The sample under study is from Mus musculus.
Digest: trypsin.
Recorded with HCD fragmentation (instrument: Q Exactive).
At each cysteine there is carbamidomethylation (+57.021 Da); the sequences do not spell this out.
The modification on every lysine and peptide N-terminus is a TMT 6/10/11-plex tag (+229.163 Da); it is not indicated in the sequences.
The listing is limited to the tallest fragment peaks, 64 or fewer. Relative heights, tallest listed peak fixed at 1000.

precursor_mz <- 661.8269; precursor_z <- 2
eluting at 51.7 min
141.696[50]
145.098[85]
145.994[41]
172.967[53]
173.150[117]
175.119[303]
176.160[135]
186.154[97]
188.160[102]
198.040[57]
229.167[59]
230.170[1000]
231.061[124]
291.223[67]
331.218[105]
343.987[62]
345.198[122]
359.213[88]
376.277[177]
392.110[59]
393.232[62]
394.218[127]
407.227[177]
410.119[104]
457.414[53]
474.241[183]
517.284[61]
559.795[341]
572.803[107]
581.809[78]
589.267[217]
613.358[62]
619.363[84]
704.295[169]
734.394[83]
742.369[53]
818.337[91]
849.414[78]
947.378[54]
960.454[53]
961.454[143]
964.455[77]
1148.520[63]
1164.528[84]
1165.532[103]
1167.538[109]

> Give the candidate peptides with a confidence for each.
1) EDDDNEK [99%]

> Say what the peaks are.
y1 = 376.277; y3 = 619.363; y4 = 734.394; y5 = 849.414; y6 = 964.455; b1 = 359.213; b2 = 474.241; b3 = 589.267; b4 = 704.295; b5 = 818.337; b6 = 947.378; a1 = 331.218; tag ion = 230.170

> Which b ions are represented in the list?
b1, b2, b3, b4, b5 and b6.

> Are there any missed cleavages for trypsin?
Zero missed sites.

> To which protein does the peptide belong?
Protein CDV3 (Cdv3, Q4VAA2), residues 134 to 140.

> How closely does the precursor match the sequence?
Against the calculated m/z of 661.8274, the error is -0.8 ppm.